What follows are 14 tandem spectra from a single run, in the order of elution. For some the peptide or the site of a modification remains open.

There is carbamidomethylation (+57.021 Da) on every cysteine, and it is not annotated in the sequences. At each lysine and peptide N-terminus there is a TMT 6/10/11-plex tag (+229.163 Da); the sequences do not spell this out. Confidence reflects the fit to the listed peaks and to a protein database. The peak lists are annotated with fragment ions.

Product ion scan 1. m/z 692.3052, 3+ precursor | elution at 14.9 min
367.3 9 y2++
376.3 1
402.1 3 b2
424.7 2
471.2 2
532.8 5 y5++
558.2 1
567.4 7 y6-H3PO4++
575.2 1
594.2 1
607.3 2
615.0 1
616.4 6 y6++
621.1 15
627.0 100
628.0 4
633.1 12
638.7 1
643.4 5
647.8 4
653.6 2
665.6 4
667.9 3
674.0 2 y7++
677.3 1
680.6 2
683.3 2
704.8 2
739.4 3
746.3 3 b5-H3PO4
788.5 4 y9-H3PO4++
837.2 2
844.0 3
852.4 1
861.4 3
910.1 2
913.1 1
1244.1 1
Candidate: GDS(+79.97)CDS(+79.97)SEDKK - probable; or GDS(+79.97)CDSS(+79.97)EDKK - outside chance
From protein: Transcriptional regulator ATRX (Atrx, Q61687)
Residues: 1051-1061
Observed mass: 2073.894 Da

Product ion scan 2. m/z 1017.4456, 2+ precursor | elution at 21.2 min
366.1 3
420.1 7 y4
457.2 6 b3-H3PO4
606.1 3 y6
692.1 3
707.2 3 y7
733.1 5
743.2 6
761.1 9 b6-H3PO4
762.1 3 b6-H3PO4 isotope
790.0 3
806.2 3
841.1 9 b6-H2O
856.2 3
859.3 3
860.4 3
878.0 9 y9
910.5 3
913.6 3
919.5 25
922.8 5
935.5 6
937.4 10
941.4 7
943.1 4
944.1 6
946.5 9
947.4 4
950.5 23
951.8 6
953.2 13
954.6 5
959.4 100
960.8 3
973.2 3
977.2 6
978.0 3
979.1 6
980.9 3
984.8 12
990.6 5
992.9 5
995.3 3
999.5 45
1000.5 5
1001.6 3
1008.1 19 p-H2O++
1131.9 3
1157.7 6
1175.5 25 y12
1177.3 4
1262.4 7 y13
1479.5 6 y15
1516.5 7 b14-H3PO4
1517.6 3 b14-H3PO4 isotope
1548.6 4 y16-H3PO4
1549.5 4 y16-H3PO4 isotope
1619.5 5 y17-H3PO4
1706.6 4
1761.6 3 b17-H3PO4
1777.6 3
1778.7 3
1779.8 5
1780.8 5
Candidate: SAS(+79.97)CGSPLSGNTGEGTSR - uncertain; or S(+79.97)ASCGSPLSGNTGEGTSR - outside chance; or SASCGS(+79.97)PLSGNTGEGTSR - outside chance
From protein: Ral guanine nucleotide dissociation stimulator-like 2 (Rgl2, Q61193)
Residues: 617-634
Observed mass: 2032.877 Da

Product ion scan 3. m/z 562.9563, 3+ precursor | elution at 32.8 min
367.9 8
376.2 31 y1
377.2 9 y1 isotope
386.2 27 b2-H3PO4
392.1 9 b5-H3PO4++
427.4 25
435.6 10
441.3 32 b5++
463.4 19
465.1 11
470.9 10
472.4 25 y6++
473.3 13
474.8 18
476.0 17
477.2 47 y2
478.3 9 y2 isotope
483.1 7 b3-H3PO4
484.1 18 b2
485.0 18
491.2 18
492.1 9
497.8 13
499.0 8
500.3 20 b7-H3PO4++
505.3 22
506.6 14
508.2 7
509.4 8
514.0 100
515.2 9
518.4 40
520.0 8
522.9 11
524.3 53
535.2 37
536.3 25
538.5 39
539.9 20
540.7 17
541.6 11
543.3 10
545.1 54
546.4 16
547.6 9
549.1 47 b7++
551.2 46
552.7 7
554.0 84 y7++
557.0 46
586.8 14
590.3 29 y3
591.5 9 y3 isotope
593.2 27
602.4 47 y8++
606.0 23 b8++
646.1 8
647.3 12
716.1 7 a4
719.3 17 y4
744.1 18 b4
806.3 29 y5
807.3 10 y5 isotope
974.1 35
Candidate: SS(+79.97)PYHSELTK - probable; or S(+79.97)SPYHSELTK - outside chance
From protein: Protein SREK1IP1 (Srek1ip1, Q4V9W2)
Residues: 143-152
Observed mass: 1685.847 Da

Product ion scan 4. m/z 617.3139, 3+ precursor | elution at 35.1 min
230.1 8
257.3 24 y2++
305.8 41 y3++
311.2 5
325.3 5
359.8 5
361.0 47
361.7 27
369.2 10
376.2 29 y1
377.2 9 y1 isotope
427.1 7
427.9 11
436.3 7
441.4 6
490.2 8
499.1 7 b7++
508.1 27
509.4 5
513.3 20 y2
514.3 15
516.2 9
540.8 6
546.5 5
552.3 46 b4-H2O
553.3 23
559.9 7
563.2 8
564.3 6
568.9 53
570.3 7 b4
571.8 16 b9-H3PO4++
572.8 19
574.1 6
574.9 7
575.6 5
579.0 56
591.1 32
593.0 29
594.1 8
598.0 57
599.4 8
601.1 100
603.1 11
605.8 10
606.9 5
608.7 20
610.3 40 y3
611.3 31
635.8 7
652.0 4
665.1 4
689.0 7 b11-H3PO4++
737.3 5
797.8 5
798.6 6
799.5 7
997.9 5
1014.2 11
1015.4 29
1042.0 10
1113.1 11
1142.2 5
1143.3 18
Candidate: GPVSPS(+79.97)YDQPHK - uncertain; or GPVS(+79.97)PSYDQPHK - uncertain
From protein: Uncharacterized protein C14orf93 homolog (Q8K2W9)
Residues: 509-520
Observed mass: 1848.920 Da

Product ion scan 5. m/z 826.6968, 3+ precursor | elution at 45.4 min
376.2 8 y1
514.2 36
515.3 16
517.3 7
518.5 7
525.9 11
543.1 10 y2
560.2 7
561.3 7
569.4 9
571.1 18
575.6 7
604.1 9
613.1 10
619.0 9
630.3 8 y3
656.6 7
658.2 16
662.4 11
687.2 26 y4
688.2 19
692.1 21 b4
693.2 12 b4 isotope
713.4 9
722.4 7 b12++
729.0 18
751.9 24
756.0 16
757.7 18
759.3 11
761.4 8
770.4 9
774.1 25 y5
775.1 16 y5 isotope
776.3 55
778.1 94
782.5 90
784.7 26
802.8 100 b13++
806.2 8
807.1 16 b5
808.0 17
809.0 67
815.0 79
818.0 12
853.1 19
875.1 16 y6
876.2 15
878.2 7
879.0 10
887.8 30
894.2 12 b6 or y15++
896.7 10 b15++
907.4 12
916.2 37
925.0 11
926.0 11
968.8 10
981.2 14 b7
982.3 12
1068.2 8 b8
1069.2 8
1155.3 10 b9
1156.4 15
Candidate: DSFIDSSSSSSNCTSGSS(+79.97)K - probable; or DSFIDSSSSSSNCTSGS(+79.97)SK - outside chance
From protein: Ataxin-2 (Atxn2, O70305)
Residues: 811-829
Observed mass: 2477.069 Da

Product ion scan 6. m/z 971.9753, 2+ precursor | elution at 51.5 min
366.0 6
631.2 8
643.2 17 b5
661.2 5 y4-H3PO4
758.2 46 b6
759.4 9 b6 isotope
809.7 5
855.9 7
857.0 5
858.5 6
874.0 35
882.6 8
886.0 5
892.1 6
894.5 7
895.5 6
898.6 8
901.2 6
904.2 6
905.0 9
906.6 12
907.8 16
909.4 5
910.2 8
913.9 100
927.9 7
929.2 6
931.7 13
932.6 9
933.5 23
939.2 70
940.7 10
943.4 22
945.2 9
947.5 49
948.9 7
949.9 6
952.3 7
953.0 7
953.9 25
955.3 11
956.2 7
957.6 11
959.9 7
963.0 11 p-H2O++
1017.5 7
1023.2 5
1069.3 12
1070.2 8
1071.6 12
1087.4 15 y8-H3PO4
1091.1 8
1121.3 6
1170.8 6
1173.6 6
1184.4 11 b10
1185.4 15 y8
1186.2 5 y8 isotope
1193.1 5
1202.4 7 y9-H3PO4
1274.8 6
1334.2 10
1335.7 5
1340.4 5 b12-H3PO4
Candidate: IAGGDDPTEVSS(+79.97)EK - favoured; or IAGGDDPTEVS(+79.97)SEK - outside chance
From protein: Kinesin family member 13B (Kif13b, A0A286YCV9)
Residues: 848-861
Observed mass: 1941.936 Da

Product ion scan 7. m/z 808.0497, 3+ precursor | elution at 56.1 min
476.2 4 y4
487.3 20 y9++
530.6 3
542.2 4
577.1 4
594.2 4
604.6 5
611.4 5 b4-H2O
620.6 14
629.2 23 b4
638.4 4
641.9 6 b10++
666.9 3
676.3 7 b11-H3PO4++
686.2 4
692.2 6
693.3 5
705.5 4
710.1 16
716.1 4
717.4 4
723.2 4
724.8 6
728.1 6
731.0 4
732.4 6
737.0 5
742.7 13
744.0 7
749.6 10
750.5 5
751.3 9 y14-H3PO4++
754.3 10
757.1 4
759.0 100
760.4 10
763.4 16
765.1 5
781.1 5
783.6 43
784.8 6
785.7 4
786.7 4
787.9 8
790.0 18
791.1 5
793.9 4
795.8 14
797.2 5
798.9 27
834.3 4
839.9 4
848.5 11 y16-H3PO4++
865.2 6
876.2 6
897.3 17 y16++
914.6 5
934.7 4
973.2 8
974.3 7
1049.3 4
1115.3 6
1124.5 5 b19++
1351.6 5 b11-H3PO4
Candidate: AQLSPPSDQES(+79.97)PPSSETSIR - probable
From protein: Chloride channel protein 2 (Clcn2, Q9R0A1)
Residues: 663-682
Observed mass: 2421.127 Da

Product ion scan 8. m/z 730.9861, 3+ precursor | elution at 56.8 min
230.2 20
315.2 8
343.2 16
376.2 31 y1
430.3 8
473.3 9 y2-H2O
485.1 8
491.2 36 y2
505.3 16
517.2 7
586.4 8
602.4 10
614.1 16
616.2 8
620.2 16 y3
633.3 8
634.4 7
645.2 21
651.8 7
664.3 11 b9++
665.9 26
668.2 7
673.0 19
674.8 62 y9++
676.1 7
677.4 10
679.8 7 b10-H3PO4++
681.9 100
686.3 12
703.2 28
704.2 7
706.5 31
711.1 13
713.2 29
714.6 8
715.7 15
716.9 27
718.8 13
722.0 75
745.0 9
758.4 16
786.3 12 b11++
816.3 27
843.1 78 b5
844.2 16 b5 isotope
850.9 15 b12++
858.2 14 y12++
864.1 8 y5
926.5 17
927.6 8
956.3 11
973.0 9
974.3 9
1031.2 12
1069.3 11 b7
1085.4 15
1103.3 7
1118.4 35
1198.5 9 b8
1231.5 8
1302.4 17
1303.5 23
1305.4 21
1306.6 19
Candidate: MDS(+79.97)SLPEEEEDEDK - uncertain; or MDSS(+79.97)LPEEEEDEDK - outside chance
From protein: Membrane-associated guanylate kinase, WW and PDZ domain-containing protein 3 (Magi3, Q9EQJ9)
Residues: 234-247
Observed mass: 2189.936 Da

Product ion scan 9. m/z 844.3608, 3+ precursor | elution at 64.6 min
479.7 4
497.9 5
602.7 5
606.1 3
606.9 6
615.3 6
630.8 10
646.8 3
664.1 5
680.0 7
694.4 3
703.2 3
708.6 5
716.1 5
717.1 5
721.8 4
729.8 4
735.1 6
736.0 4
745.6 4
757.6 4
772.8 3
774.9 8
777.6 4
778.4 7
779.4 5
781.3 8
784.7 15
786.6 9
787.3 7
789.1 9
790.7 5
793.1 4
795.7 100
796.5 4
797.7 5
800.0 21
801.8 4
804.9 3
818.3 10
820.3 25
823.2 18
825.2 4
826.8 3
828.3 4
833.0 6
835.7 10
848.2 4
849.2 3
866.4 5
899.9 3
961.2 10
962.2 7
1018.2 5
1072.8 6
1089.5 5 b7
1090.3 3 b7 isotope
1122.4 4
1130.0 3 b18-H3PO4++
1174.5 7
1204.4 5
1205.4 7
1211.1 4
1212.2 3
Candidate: DTECLLQDSS(+79.97)DIEAM(+15.99)EGHR - uncertain; or DTECLLQDS(+79.97)SDIEAM(+15.99)EGHR - uncertain
From protein: DNA excision repair protein ERCC-5 (Ercc5, P35689)
Residues: 696-714
Observed mass: 2530.061 Da

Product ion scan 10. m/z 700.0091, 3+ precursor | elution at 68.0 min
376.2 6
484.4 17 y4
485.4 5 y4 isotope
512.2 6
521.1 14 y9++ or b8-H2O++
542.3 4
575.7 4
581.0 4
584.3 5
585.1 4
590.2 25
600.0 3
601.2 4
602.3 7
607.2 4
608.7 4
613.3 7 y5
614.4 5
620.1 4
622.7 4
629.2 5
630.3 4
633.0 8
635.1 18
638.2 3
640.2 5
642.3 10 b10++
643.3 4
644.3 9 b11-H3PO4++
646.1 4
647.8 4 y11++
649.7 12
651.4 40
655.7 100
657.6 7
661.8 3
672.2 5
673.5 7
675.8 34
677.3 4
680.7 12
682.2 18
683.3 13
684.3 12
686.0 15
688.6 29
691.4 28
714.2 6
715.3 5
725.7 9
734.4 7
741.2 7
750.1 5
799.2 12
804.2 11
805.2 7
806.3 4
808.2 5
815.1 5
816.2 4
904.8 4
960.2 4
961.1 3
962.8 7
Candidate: AM(+15.99)ALGDSS(+79.97)PQTTEPVLR - favoured; or AM(+15.99)ALGDS(+79.97)SPQTTEPVLR - outside chance
From protein: Z-DNA-binding protein 1 (Zbp1, Q9QY24)
Residues: 377-393
Observed mass: 2097.005 Da

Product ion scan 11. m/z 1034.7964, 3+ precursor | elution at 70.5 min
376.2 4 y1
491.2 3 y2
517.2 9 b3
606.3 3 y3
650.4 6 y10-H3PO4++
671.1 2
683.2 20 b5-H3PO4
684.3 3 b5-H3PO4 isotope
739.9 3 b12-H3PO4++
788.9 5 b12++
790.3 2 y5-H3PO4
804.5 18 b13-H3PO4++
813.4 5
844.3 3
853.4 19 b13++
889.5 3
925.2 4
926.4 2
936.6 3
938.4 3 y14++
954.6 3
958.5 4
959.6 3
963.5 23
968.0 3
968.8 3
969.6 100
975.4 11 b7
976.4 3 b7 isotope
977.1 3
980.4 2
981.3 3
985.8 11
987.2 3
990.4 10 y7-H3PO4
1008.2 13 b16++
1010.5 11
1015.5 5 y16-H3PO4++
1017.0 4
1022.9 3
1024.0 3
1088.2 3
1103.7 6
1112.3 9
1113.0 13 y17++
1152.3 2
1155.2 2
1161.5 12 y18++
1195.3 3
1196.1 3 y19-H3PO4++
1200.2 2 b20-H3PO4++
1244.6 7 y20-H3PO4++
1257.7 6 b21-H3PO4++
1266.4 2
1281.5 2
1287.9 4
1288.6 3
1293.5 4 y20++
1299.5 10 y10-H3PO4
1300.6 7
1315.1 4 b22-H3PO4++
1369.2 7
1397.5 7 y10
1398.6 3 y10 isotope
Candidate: TGEPS(+79.97)PPHDVLHEPPDTVS(+79.97)DDDK - probable; or TGEPS(+79.97)PPHDVLHEPPDT(+79.97)VSDDDK - outside chance
From protein: RalA-binding protein 1 (Ralbp1, Q62172)
Residues: 44-66
Observed mass: 3101.367 Da

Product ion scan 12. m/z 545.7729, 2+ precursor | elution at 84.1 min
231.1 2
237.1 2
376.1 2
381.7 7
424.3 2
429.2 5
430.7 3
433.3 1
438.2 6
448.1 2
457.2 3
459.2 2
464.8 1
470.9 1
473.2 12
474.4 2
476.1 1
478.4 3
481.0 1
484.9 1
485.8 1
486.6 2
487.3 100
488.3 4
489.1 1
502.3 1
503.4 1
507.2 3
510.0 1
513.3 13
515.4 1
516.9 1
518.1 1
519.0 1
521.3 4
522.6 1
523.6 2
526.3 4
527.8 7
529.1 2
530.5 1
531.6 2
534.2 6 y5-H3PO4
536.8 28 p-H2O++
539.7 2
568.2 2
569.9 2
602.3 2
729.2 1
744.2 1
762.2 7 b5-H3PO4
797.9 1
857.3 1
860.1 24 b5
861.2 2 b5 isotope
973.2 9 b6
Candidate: QTSS(+79.97)FLV - uncertain; or QTS(+79.97)SFLV - uncertain
From protein: Junctional adhesion molecule A (F11r, O88792)
Residues: 294-300
Observed mass: 1089.531 Da

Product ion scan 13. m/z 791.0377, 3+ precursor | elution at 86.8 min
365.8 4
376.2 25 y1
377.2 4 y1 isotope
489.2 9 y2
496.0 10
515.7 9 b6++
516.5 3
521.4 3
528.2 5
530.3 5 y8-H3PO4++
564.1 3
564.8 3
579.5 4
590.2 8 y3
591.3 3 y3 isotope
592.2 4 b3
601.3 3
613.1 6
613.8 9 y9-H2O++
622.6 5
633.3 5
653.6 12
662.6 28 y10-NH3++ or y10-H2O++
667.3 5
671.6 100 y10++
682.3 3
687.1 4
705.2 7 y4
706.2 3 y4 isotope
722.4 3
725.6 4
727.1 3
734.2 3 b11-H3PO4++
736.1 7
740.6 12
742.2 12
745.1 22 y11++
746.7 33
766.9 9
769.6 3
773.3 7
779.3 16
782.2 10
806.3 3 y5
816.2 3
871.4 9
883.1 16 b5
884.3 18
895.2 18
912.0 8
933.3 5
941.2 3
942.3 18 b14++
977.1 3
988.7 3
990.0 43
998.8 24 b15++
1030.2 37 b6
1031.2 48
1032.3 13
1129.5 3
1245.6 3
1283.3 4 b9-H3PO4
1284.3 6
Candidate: SCDYQFPSS(+79.97)PSTDTLK - probable; or SCDYQFPSSPS(+79.97)TDTLK - outside chance
From protein: Isoform 2 of Protein TASOR (Tasor, Q69ZR9-2)
Residues: 954-969
Observed mass: 2370.091 Da

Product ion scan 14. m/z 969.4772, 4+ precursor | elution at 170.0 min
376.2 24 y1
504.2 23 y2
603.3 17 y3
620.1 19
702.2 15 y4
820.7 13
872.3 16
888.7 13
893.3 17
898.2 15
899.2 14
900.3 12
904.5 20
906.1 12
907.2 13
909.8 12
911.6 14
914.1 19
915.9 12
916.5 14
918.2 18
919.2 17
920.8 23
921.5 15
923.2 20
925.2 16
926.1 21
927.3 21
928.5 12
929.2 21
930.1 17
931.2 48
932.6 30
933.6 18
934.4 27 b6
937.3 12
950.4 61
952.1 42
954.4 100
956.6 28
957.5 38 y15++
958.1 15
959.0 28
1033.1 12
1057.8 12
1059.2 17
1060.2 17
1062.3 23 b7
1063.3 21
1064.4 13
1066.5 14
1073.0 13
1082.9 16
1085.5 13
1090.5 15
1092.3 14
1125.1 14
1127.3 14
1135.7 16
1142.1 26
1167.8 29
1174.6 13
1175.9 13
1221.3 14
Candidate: SPPM(+15.99)EM(+15.99)QPPVS(+79.97)PQQSECNPVGALQELVVQK - uncertain; or SPPM(+15.99)EM(+15.99)QPPVSPQQS(+79.97)ECNPVGALQELVVQK - outside chance; or S(+79.97)PPM(+15.99)EM(+15.99)QPPVSPQQSECNPVGALQELVVQK - outside chance
Observed mass: 3873.880 Da

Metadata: In terms of species, the sample is from Mus musculus. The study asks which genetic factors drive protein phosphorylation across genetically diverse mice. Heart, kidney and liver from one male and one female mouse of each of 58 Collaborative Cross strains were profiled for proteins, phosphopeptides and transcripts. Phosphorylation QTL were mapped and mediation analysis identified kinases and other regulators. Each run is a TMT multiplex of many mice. Peptides were produced with trypsin as the protease. Fragmentation type: CID. Fragments were measured at unit resolution, so match them within 0.5 m/z.